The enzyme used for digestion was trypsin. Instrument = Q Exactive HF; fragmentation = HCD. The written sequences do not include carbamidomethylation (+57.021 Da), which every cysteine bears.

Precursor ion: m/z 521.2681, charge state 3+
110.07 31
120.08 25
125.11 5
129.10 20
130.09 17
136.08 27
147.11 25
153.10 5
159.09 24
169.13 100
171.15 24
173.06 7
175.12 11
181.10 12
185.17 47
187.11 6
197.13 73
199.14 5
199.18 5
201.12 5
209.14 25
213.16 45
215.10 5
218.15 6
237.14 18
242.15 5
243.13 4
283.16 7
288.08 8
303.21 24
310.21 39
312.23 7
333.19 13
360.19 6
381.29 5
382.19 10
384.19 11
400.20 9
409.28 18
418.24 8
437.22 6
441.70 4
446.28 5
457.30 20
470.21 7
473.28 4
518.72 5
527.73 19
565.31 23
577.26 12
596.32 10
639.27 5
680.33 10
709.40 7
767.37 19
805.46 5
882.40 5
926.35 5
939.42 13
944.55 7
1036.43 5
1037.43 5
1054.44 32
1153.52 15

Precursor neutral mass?
1560.782 Da, calculated as (m/z − 1.00728) × 3.

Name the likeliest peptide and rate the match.
* PVIVVN[Deamidated]GDSDFDRK	0.99

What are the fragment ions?
120.08 [F immonium], 129.10 [y1-H2O], 130.09 [y1-NH3], 147.11 [y1], 169.13 [a2], 171.15 [int. VV-CO], 173.06 [int. N[Deamidated]G], 185.17 [int. VI-CO], 187.11 [int. VN[Deamidated]-CO], 197.13 [b2], 199.14 [int. VV], 213.16 [int. VI], 215.10 [int. VN[Deamidated]], 283.16 [y4++], 288.08 [int. N[Deamidated]GD], 303.21 [y2], 310.21 [b3], 312.23 [int. VIV], 381.29 [a4], 384.19 [y6++], 409.28 [b4], 418.24 [y3], 441.70 [y7++], 470.21 [y8++], 518.72 [y9-H2O++], 527.73 [y9++], 565.31 [y4], 577.26 [y10++], 680.33 [y5], 767.37 [y6], 882.40 [y7], 939.42 [y8], 1036.43 [y9-H2O], 1037.43 [y9-NH3], 1054.44 [y9], 1153.52 [y10]

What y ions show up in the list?
y1, y2, y3, y4, y5, y6, y7, y8, y9 and y10.

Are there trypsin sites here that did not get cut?
1: after R13.

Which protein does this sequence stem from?
Thioredoxin domain-containing protein (CELE_Y55F3AR.2, Q9N357, Caenorhabditis elegans), residues 2 to 15.